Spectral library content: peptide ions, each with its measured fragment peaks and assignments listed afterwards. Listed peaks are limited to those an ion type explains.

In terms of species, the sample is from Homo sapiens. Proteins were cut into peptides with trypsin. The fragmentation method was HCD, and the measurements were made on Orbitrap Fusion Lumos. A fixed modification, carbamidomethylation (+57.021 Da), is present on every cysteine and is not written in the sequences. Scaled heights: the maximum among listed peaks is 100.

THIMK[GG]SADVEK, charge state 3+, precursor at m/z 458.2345
• 129.102 | 91 y1-H2O+
• 130.086 | 37 y1-NH3+
• 147.113 | 54 y1+
• 239.114 | 97 b2+
• 258.144 | 47 y2-H2O+
• 352.198 | 100 b3+
• 375.226 | 32 y3+
• 490.248 | 42 y4+
• 561.285 | 36 y5+
• 648.322 | 68 y6+
Certainty: 99%